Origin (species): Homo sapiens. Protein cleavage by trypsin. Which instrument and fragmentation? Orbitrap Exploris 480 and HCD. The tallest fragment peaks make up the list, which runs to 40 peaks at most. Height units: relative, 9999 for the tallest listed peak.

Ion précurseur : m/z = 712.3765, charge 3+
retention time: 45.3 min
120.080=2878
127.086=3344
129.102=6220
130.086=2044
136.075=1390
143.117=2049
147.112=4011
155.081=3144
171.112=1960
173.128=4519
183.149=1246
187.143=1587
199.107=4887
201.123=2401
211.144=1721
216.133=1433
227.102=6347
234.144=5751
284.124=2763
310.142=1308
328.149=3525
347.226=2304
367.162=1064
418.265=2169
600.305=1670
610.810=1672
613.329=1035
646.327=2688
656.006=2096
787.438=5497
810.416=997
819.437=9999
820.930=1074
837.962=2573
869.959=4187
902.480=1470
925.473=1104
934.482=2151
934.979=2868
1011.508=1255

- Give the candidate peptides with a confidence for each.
  #1 LGPETPLAM(ox)DRFPYLALSK, 99%

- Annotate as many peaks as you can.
  Imm-F (120.080), internal GP-CO (127.086), y1-H2O+ (129.102), y1-NH3+ (130.086), Imm-Y (136.075), a2+ (143.117), y1+ (147.112), internal GP (155.081), b2+ (171.112), internal PL-CO (183.149), internal TP (199.107), y4-NH3++ (201.123), internal PL (211.144), y2-H2O+ (216.133), internal PE (227.102), y2+ (234.144), internal GPE (284.124), internal PET (328.149), y3+ (347.226), y4+ (418.265), y14-CH4SO++ (787.438), y14++ (819.437), y15-CH4SO++ (837.962), y15++ (869.959), y16-CH4SO++ (902.480), y16-H2O++ (925.473), y16++ (934.482), y16++ isotope (934.979)

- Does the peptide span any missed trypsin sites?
  Number missed: 1, directly after R11.

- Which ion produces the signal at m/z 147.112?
  That's y1+ at m/z 147.112, in other words the last residue (K), charge 1+.

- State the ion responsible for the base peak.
  Assignment for m/z 819.437: y14++, i.e. the last 14 residues (PLAMDRFPYLALSK), charge 2+.